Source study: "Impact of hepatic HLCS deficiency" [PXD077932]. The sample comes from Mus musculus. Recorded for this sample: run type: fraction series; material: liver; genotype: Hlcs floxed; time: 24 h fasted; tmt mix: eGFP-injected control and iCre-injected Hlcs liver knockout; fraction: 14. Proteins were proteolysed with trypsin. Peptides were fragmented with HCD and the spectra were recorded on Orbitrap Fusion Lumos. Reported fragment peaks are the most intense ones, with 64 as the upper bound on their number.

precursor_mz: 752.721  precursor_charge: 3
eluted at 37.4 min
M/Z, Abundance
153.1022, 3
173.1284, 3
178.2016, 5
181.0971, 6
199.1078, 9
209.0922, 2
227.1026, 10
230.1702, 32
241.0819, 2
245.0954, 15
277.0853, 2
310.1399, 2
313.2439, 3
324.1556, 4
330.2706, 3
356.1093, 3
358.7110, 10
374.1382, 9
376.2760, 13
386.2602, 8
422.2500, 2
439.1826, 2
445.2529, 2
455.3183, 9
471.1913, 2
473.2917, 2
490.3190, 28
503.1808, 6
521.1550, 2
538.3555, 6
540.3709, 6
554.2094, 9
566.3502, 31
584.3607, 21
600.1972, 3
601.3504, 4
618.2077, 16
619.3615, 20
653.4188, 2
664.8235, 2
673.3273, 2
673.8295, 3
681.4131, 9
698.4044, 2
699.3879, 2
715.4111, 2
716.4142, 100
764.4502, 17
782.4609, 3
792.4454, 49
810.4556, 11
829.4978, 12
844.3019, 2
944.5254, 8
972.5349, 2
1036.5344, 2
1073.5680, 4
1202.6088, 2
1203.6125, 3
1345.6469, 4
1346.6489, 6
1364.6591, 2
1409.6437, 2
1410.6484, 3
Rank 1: EPK[TMT6plex]PEPM[Oxidation]EEDLPENK[TMT6plex] (fairly confident)
PTMs: a TMT 6/10/11-plex tag on K3, oxidation on M7 and a TMT 6/10/11-plex tag on K15; Share of listed intensity explained: 81%; Bond coverage: 12 of 14; Protein: Stress-induced-phosphoprotein 1 (Stip1, Q60864); Species: Mus musculus
Matched peaks: 716.4142 y4 | 792.4454 b5-H2O | 230.1702 cleaved tag | 566.3502 b3-H2O | 490.3190 y2 | 584.3607 b3 | 619.3615 y3 | 618.2077 internal PM[Oxidation]EED | 245.0954 internal PM[Oxidation] | 376.2760 y1 | 829.4978 y5 | 810.4556 b5 | 227.1026 b2 | 358.7110 y4 2+ | 374.1382 internal EPM[Oxidation] | 455.3183 internal PK[TMT6plex] | 199.1078 a2 | 681.4131 b4 | 944.5254 y6 | 503.1808 internal EPM[Oxidation]E | 1073.5680 y7 | 601.3504 y3-H2O | 324.1556 internal PEP | 1203.6125 y8 13C | 1410.6484 b10-H2O 13C | 782.4609 a5 | 698.4044 y4-H2O | 699.3879 y4-NH3 | 1202.6088 y8 | 653.4188 a4 | 521.1550 internal M[Oxidation]EED | 1409.6437 b10-H2O | 445.2529 b6-H2O 2+ | 277.0853 internal M[Oxidation]E | 473.2917 y2-NH3 | 209.0922 b2-H2O | 1036.5344 b7-H2O | 471.1913 internal PEPM[Oxidation]